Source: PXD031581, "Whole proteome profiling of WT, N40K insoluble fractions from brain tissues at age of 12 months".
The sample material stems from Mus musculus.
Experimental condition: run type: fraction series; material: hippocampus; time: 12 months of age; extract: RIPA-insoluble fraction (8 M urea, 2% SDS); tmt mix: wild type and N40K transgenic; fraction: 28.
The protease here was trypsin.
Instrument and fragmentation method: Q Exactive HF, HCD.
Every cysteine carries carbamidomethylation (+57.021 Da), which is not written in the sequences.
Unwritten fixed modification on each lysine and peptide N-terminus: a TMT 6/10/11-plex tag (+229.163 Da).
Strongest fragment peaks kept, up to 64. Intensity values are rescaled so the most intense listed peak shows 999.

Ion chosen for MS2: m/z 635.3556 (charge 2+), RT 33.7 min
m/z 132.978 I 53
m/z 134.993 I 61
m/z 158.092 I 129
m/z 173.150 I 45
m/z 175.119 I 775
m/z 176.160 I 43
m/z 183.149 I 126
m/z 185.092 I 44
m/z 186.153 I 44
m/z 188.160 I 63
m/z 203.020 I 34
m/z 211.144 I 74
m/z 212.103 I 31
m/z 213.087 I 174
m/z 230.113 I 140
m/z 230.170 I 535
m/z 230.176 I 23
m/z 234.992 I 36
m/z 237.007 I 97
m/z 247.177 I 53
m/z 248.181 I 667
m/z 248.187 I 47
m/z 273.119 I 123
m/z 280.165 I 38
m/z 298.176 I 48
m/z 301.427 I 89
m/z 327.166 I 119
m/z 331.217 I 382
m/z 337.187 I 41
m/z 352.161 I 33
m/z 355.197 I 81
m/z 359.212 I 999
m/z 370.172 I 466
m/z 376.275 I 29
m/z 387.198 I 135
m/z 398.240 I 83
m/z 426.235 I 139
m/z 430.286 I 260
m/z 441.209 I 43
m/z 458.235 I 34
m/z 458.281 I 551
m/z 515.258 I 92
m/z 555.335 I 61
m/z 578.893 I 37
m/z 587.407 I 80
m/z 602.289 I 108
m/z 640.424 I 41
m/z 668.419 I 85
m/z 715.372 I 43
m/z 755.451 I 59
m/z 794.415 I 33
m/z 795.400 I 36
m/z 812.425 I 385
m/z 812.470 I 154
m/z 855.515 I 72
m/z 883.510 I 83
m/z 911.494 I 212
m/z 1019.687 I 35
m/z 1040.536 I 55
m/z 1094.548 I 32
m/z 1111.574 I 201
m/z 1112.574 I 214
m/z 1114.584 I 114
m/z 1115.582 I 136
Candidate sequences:
- EVPLSGAPDR: 0.99
Bonds covered: 8 of 9
Species: Mus musculus
Measured neutral mass: 1268.697 Da
Fragment ions: 158.092 [y1-NH3], 175.119 [y1], 183.149 [int(PL-CO)], 185.092 [int(PD-CO)], 211.144 [int(PL)], 213.087 [int(PD)], 230.170 [intact tag], 273.119 [y2-NH3], 280.165 [int(PLS-H2O)], 298.176 [int(PLS)], 331.217 [a1], 355.197 [int(PLSG)], 359.212 [b1], 370.172 [y3-NH3], 387.198 [y3], 426.235 [int(PLSGA)], 430.286 [a2], 441.209 [y4-NH3], 458.235 [y4], 458.281 [b2], 515.258 [y5], 555.335 [b3], 602.289 [y6], 640.424 [a4], 668.419 [b4], 715.372 [y7], 755.451 [b5], 794.415 [y8-H2O], 795.400 [y8-NH3], 812.425 [y8], 812.470 [b6], 855.515 [a7], 883.510 [b7], 911.494 [y9]